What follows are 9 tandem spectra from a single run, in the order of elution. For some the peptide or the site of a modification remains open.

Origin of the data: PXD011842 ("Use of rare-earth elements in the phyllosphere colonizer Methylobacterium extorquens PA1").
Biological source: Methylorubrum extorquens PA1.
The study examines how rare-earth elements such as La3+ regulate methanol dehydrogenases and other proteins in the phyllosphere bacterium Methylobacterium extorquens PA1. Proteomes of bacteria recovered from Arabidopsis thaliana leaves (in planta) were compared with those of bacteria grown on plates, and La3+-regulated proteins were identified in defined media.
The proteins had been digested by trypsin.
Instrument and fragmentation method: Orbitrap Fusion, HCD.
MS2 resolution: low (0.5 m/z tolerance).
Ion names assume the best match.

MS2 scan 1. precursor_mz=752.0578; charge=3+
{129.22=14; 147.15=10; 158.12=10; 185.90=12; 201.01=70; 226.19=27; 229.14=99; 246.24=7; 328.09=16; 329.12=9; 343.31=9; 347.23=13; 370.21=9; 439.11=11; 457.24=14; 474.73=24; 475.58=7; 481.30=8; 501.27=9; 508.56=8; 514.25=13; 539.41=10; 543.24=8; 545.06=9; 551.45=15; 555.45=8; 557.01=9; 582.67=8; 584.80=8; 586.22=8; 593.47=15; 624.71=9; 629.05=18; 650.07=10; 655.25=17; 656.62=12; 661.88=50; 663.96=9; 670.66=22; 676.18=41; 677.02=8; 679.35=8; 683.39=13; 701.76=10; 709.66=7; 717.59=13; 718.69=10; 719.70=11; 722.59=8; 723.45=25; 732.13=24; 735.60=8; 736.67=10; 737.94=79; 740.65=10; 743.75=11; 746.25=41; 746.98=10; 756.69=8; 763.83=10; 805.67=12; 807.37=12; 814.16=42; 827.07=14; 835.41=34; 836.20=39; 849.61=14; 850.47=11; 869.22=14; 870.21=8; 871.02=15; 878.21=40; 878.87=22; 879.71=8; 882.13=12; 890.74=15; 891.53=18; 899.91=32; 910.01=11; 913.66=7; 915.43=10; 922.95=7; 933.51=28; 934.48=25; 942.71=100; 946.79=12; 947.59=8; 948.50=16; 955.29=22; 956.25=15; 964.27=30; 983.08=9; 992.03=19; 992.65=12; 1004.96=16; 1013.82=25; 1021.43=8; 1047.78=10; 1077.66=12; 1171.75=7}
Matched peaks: {"b2": 229.14, "a2": 201.01, "prec-H2O³⁺": 746.25, "y19³⁺": 676.18, "y15²⁺": 835.41, "y17²⁺": 899.91, "y18²⁺": 964.27, "y19²⁺": 1013.82, "y8": 891.53, "b3": 328.09, "y9": 948.50, "y16²⁺": 871.02, "b4": 457.24, "b5": 514.25, "y3": 347.23, "y10": 1077.66, "y1": 147.15, "y10²⁺": 539.41, "y11²⁺": 624.71}
Candidate: DLVEGAPKPVK[Carbamyl]EGATKDEAEK (confidence 0.70); DLVEGAPK[Carbamyl]PVKEGATKDEAEK (confidence 0.20)
The fragments leave the site open.
Species: Methylorubrum extorquens

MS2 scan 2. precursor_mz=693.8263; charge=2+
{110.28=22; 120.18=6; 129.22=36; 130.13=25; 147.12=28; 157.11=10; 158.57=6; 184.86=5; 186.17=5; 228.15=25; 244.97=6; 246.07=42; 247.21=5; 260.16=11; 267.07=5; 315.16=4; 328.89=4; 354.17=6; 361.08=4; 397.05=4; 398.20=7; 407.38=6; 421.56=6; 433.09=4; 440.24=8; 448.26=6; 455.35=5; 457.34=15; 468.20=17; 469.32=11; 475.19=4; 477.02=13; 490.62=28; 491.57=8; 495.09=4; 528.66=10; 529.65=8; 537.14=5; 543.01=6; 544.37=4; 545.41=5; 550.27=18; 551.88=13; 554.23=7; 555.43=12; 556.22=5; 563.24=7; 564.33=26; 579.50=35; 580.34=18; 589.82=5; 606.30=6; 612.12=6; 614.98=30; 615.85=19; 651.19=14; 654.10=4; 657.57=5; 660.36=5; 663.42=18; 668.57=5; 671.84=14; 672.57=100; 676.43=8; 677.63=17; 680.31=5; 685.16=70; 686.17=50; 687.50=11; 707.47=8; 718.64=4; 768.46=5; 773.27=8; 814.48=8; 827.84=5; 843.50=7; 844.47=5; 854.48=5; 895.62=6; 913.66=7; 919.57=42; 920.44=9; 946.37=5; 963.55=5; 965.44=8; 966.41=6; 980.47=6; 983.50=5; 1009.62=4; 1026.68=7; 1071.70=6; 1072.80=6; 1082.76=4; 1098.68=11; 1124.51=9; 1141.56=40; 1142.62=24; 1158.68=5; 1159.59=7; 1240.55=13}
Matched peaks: -
Candidate: no reliable match

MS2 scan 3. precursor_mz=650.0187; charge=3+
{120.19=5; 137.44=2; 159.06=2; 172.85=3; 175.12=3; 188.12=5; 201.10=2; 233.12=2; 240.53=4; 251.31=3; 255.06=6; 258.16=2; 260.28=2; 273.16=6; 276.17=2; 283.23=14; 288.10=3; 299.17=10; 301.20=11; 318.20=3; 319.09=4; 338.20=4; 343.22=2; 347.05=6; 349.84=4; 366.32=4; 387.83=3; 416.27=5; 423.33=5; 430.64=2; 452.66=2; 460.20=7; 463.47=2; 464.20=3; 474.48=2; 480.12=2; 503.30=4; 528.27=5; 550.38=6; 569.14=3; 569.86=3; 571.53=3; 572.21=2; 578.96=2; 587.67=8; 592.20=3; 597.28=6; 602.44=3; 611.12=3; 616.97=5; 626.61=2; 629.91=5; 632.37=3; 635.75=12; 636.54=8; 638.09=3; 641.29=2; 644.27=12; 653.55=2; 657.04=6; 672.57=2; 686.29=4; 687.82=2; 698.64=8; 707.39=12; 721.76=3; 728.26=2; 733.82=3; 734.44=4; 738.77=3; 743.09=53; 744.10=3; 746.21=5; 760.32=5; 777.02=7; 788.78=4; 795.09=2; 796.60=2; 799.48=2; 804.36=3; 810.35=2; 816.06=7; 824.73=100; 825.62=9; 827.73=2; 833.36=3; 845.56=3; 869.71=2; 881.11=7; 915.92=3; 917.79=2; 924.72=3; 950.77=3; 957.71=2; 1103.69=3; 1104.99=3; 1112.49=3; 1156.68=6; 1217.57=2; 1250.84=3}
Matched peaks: {"y14²⁺": 824.73, "y13²⁺": 743.09, "b3-H2O": 283.23, "prec-H2O³⁺": 644.27, "y12²⁺": 707.39, "b3": 301.20, "y5²⁺": 299.17, "y6 or y12-H2O²⁺": 698.64, "y15³⁺": 587.67, "a3": 273.16, "y10": 1156.68, "b2": 188.12, "Imm-F": 120.19, "b4": 464.20, "y7": 845.56, "b10": 1103.69, "y1": 175.12, "y2": 276.17}
Candidate: [Carbamyl]-GSLYATRPTLFTHIATR (confidence 0.85)
Modified residues: carbamylation on the N-terminus
Chemical formula: C87H138N26O25
Residues the ladder does not order: G1-S2, T6-R7, P8-L10, F11-T12, H13-A15

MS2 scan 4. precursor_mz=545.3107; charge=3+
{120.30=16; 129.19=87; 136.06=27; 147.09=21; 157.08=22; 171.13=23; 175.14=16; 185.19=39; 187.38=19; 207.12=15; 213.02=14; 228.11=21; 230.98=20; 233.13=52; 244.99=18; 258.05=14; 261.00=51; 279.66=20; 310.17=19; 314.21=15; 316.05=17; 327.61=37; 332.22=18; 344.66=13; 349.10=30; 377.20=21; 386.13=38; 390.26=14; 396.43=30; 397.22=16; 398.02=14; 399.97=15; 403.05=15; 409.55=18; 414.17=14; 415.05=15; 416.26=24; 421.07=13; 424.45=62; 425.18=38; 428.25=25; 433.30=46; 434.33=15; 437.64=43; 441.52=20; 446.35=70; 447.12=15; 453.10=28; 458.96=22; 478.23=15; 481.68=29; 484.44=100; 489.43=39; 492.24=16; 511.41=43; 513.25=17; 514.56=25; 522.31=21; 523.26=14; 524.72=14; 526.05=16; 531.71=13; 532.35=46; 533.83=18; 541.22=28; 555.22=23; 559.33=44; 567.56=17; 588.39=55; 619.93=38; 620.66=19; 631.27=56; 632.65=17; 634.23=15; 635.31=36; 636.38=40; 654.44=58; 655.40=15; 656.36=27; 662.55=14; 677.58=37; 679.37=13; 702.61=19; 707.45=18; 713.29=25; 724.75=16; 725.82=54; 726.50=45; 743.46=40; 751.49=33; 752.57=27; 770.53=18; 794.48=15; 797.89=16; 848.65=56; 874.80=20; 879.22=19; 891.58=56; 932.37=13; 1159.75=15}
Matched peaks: {"a2 or y1-H2O": 129.19, "y7²⁺": 446.35, "y7": 891.58, "y5": 631.27, "y3": 433.30, "y4": 532.35, "b6": 559.33, "b8": 743.46, "Imm-Y": 136.06, "y3-NH3": 416.26, "b2": 157.08, "y1": 147.09, "y3 M+1": 434.33, "y6": 794.48, "b9²⁺": 421.07}
Candidate: VGSTLTIAPYVVK[Carbamyl]DK (confidence 0.90)
Modified residues: carbamylation on K13
Chemical formula: C74H124N18O23
Residues the ladder does not order: V1-G2, S3-T6, I7-A8, K13-D14

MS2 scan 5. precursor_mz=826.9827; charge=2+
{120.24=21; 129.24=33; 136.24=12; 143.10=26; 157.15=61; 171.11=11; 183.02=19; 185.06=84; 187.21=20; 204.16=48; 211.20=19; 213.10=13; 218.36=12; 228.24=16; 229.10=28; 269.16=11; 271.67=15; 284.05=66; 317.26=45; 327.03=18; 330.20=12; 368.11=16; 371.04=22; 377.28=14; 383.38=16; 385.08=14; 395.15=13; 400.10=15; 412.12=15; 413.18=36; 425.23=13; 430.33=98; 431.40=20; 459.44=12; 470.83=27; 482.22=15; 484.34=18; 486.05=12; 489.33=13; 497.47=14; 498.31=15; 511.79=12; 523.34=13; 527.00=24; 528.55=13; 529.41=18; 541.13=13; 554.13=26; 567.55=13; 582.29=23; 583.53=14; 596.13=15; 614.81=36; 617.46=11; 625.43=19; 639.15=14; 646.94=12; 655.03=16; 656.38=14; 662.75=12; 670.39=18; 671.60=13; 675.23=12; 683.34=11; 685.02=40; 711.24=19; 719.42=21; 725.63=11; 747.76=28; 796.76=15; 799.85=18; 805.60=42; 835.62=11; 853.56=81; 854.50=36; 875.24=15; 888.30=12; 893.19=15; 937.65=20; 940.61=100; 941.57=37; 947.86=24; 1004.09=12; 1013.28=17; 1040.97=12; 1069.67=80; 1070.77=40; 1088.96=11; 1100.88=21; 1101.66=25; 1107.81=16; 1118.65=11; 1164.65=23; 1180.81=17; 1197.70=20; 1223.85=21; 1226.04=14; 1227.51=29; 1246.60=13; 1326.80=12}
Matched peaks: {"y9": 940.61, "y4": 430.33, "b2": 185.06, "y8": 853.56, "y10": 1069.67, "b3": 284.05, "a2": 157.15, "y2": 204.16, "y3": 317.26, "y10 M+1": 1070.77, "y9 M+1": 941.57, "y8 M+1": 854.50, "b4": 413.18, "y9²⁺": 470.83, "y4 M+1": 431.40, "y6-NH3": 625.43, "y5": 529.41}
Candidate: AIVEK[Carbamyl]ESPNLVILGK (confidence 0.85)
Modified residues: carbamylation on K5
Chemical formula: C74H129N19O23
Residues the ladder does not order: A1-I2, P8-L10, G14-K15

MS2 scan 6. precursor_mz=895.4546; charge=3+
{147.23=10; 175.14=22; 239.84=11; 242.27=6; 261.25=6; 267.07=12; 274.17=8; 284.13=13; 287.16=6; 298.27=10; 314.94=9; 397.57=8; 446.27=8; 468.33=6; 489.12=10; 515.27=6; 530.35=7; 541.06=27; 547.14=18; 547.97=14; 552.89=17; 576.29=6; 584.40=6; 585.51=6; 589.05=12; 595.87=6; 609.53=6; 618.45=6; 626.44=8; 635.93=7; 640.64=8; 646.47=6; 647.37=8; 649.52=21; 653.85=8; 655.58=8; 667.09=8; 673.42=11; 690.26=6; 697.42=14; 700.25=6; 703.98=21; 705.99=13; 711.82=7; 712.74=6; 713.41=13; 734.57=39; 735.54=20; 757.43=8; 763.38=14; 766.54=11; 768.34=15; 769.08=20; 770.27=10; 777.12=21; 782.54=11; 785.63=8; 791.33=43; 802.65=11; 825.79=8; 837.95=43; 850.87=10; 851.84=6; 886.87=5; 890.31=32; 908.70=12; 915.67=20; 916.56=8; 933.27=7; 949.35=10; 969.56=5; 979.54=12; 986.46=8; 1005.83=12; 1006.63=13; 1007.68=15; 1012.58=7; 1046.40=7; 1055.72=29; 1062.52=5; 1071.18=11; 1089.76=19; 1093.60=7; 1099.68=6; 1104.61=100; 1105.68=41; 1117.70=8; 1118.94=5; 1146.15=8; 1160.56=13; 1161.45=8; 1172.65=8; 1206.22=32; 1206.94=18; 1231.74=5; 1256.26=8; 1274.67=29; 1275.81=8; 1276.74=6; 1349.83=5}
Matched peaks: {"y10": 1104.61, "b17²⁺": 791.33, "y10 M+1": 1105.68, "b16²⁺": 734.57, "y25²⁺": 1206.22, "y12": 1274.67, "y1 or b1": 175.14, "b14²⁺": 649.52, "y21³⁺": 703.98, "y22-H2O²⁺": 1089.76, "y10²⁺": 552.89, "y9": 1007.68, "y14²⁺": 763.38, "b13": 1160.56, "y20²⁺": 1006.63, "b15²⁺": 705.99, "b7": 673.42, "y23³⁺": 766.54, "y24³⁺": 785.63, "b13 M+1": 1161.45, "b2": 274.17, "y4": 446.27, "y12 M+1": 1275.81, "b12²⁺": 530.35, "b6": 576.29, "y6": 646.47}
Candidate: [Carbamyl]-MVGGTSPGKGGSTHLGLPVFDTVAEAR (confidence 0.85)
Modified residues: carbamylation on the N-terminus
Chemical formula: C115H186N34O38S
Species: Methylorubrum extorquens
Residues the ladder does not order: M1-V2, T5-S6, G8-S12, V19-D21, T22-V23, A24-R27

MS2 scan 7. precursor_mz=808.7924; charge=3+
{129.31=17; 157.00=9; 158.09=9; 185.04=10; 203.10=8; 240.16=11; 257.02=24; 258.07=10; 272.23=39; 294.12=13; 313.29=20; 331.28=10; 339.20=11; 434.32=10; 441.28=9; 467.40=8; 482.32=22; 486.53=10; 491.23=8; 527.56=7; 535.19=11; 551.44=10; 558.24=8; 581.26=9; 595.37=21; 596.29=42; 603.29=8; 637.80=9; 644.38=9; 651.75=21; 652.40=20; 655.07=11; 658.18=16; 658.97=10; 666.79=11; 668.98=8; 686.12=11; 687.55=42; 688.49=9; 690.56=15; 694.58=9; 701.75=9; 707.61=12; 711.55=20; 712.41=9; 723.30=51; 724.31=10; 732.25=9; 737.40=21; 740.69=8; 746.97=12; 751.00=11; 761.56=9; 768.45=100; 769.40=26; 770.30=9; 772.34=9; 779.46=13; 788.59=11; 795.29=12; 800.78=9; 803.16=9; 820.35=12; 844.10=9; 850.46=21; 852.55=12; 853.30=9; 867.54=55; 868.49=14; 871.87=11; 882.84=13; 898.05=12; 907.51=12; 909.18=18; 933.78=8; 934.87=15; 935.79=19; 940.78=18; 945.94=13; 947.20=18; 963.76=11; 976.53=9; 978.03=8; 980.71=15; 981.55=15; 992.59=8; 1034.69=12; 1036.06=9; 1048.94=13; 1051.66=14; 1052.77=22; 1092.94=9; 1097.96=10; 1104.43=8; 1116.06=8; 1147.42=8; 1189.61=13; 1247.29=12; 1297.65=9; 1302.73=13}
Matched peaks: {"y7": 768.45, "y8": 867.54, "b14²⁺": 723.30, "b13²⁺": 687.55, "y5": 596.29, "y2": 272.23, "y7 M+1": 769.40, "y4": 482.32, "b11²⁺": 595.37, "y8-NH3": 850.46, "y6": 711.55, "b3": 313.29, "y9": 980.71, "y10": 1051.66, "y8 M+1": 868.49, "b12": 1302.73, "b7 or b15²⁺": 779.46, "y8²⁺": 434.32, "prec-H2O³⁺": 803.16, "b7-H2O": 761.56, "b4": 441.28, "y6 M+1": 712.41, "y19²⁺": 992.59}
Candidate: ALQQPLKPSPELAAIVGDNPLPR (confidence 0.99)
Modified residues: none
Chemical formula: C109H182N30O32
Species: Methylorubrum extorquens
Peptide ends: one end was not made by the enzyme
Residues the ladder does not order: A1-Q3, P5-E11, P20-L21, P22-R23

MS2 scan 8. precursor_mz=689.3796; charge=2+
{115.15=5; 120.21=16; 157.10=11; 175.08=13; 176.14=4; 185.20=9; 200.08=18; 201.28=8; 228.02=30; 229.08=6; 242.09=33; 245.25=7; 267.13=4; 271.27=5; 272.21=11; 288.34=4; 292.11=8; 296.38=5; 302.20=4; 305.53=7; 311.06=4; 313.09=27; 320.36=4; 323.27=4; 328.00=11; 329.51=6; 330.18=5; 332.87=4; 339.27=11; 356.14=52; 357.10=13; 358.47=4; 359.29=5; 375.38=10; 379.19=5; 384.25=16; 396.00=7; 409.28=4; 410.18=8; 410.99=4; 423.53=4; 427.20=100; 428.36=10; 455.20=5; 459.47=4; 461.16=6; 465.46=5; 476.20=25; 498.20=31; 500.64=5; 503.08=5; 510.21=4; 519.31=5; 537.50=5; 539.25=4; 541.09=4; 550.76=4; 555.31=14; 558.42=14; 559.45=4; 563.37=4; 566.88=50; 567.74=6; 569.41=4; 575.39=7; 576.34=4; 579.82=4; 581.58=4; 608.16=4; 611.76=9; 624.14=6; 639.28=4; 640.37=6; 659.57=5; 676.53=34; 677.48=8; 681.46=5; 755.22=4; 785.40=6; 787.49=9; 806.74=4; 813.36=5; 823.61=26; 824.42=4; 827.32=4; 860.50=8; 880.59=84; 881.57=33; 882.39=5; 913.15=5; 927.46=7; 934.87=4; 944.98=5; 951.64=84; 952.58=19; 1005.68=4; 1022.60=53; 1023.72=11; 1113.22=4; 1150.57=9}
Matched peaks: {"b4": 427.20, "y8": 880.59, "y9": 951.64, "y10": 1022.60, "b3": 356.14, "y6": 676.53, "y8 M+1": 881.57, "b5": 498.20, "b2": 228.02, "y7": 823.61, "y4": 476.20, "y9 M+1": 952.58, "a2": 200.08, "Imm-F": 120.21, "y5-NH3": 558.42, "b6": 555.31, "b3 M+1": 357.10, "y1": 175.08, "y1-H2O": 157.10, "a3": 328.00, "y10 M+1": 1023.72, "y3": 375.38, "b4 M+1": 428.36, "y11": 1150.57, "y6 M+1": 677.48, "b4-NH3": 410.18, "y5": 575.39, "b8-H2O": 785.40, "b1": 115.15, "b4-H2O": 409.28, "y5-NH3 M+1": 559.45, "y7 M+1": 824.42, "y2": 288.34}
Candidate: [Carbamyl]-ALQAAGFTVTSIR (confidence 0.90)
Modified residues: carbamylation on the N-terminus
Chemical formula: C60H100N18O19
Species: Methylorubrum extorquens
Residues the ladder does not order: none

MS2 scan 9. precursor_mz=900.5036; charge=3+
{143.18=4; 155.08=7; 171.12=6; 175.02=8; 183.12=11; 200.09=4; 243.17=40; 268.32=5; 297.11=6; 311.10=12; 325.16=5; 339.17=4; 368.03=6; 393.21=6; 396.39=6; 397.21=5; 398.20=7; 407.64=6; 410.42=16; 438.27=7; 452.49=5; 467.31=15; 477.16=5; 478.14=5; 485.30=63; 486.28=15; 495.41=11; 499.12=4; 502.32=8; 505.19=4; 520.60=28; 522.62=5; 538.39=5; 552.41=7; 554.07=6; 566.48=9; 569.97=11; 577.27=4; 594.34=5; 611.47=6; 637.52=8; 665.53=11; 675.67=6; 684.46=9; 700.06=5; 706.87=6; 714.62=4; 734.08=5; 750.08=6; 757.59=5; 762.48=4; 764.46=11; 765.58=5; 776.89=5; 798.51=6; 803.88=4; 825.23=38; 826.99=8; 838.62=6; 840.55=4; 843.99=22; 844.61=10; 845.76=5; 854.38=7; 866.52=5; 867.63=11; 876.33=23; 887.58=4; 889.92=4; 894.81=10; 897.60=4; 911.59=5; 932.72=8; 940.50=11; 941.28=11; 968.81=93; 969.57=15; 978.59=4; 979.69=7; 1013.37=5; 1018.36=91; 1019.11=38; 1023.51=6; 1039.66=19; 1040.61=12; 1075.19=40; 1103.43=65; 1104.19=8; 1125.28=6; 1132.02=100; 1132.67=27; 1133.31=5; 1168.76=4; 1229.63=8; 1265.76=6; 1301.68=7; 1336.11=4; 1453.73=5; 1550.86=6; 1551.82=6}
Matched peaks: {"y26²⁺": 1132.02, "y22²⁺": 968.81, "y23²⁺": 1018.36, "y25²⁺": 1103.43, "y4": 485.30, "y4²⁺": 243.17, "y28³⁺": 825.23, "y10²⁺": 520.60, "y19²⁺": 876.33, "y29³⁺": 843.99, "y10": 1039.66, "a5": 410.42, "y4 M+1": 486.28, "y4-H2O or a6": 467.31, "y10 M+1": 1040.61, "y21²⁺": 940.50, "b6": 495.41, "b9": 764.46, "b8": 665.53, "prec-H2O³⁺": 894.81, "y14²⁺": 684.46, "y1": 175.02, "b5": 438.27, "b7": 552.41, "b2": 171.12, "b9 M+1": 765.58, "y20²⁺": 911.59, "y15²⁺": 734.08, "b4": 325.16, "y8-NH3": 866.52, "a2": 143.18, "a3": 200.09}
Candidate: VAGPIGGIVGGAVGGAVGGVN[Deamidated]GVLGIDPGRR (confidence 0.85)
Modified residues: deamidation on N21
Chemical formula: C117H199N37O36
Species: Methylorubrum extorquens
Residues the ladder does not order: V1-A2, V13-A16, G18-N21, G22-D27, P28-R30